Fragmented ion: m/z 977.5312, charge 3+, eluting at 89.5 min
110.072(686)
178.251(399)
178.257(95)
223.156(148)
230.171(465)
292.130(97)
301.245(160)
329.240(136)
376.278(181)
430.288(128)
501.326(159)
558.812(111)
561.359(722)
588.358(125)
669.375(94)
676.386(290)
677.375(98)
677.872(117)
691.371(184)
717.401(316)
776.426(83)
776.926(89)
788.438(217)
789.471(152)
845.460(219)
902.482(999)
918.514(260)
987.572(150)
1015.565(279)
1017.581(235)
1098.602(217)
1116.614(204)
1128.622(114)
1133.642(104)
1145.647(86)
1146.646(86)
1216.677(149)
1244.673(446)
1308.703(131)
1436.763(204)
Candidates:
  [+229.1629]-VTASEAGGITQHIGAYQVEIN[+0.9840]GQK[+229.1629] - confident
Modifications: a TMT 6/10/11-plex tag on the N-terminus, deamidation on N21 and a TMT 6/10/11-plex tag on K24; Formula: C122[13C]8H210N32[15N]2O42; Error: +5.7 ppm; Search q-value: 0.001; Protein's organism: Desulfitobacterium hafniense; Observed mass: 2929.572 Da; Stretches of unproven order: G22-Q23
Annotated peaks:
110.072(686) = Imm-H
178.251(399) = ?
178.257(95) = ?
223.156(148) = ?
230.171(465) = whole tag
292.130(97) = int YQ
301.245(160) = a(1)
329.240(136) = b(1)
376.278(181) = y(1)
430.288(128) = b(2)
501.326(159) = b(3)
558.812(111) = ?
561.359(722) = y(3)
588.358(125) = b(4)
669.375(94) = ?
676.386(290) = y(4)
677.375(98) = ?
677.872(117) = ?
691.371(184) = b(12)^2
717.401(316) = b(5)
776.426(83) = b(14)^2
776.926(89) = b(14)^2 isotope
788.438(217) = b(6)
789.471(152) = y(5)
845.460(219) = b(7)
902.482(999) = b(8)
918.514(260) = y(6)
987.572(150) = a(9)
1015.565(279) = b(9)
1017.581(235) = y(7)
1098.602(217) = b(10)-18
1116.614(204) = b(10)
1128.622(114) = y(8)-17
1133.642(104) = ?
1145.647(86) = y(8)
1146.646(86) = y(8) isotope
1216.677(149) = a(11)
1244.673(446) = b(11)
1308.703(131) = y(9)
1436.763(204) = y(11)

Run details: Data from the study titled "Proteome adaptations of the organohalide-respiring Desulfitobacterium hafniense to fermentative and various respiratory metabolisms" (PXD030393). The sample derives from Desulfitobacterium hafniense DCB-2. The proteins were cleaved with trypsin. Acquisition: HCD on Orbitrap Fusion Lumos.